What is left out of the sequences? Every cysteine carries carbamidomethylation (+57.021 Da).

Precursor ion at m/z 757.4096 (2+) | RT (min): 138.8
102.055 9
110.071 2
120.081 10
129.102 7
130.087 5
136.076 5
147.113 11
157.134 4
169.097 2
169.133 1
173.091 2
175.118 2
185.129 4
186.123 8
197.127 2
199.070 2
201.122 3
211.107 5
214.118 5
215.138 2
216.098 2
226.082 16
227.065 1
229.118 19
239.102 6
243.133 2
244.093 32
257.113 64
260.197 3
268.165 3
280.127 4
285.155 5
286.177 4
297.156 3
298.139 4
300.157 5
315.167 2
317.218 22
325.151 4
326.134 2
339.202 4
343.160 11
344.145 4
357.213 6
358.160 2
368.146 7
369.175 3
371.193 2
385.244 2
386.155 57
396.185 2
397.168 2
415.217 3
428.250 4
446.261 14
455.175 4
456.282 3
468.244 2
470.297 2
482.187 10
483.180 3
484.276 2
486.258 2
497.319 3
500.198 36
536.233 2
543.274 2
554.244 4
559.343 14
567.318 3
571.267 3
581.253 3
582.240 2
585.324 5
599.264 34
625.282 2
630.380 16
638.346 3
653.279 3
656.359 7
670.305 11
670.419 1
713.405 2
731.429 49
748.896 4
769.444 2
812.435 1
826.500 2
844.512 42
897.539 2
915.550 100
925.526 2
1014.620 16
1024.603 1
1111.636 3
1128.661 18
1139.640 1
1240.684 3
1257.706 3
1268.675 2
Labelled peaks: 147.113 is y1 +K; 260.197 is y2 +L; 317.218 is y3 +G; 446.261 is y4 +E; 559.343 is y5 +L; 630.380 is y6 +A; 731.429 is y7 +T; 844.512 is y8 +I; 915.550 is y9 +A; 1014.620 is y10 +V; 1128.661 is y11 +N; 1257.706 is y12 +E; 257.113 is b2 +(+27.99)-EV; 386.155 is b3 +E; 500.198 is b4 +N; 599.264 is b5 +V; 670.305 is b6 +A; 129.102 is y1-H2O; 130.087 is y1-NH3; 428.250 is y4-H2O; 357.213 is y7-H2O^2+; 826.500 is y8-H2O; 897.539 is y9-H2O; 1111.636 is y11-NH3; 1240.684 is y12-NH3; 239.102 is b2-H2O; 368.146 is b3-H2O; 482.187 is b4-H2O; 581.253 is b5-H2O; 582.240 is b5-NH3; 653.279 is b6-NH3; 229.118 is a2; 358.160 is a3; 748.896 is precursor-NH3^2+; 157.134 is internal AI-CO; 173.091 is internal TA; 185.129 is internal AI; 186.123 is internal NV-CO; 197.127 is internal IT-H2O; 214.118 is internal NV; 215.138 is internal IT; 216.098 is internal EN-CO; 226.082 is internal EN-H2O; 243.133 is internal LE; 244.093 is internal EN; 268.165 is internal AIT-H2O; 285.155 is internal NVA; 286.177 is internal AIT; 300.157 is internal LEG; 325.151 is internal VEN-H2O; 343.160 is internal VEN; 371.193 is internal ALEG; 385.244 is internal VAIT; 415.217 is internal TALE; 102.055 is immonium E
Possible sequences:
1) (+27.99)-EVENVAITALEGLK - high, 85%
Molecular formula: C66H112N16O24
Calculated mass: 1512.8035 Da
Mass error: +0.7 ppm
Matched intensity: 85%
Bonds covered: 12 of 13
Source protein: Creatine kinase S-type, mitochondrial (Ckmt2, Q6P8J7)
Taxon: Mus musculus
Stretches of unproven order: E1-V2

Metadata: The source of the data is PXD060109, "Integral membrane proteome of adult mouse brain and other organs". Taxonomy: Mus musculus. The protein sample was treated with trypsin for digestion.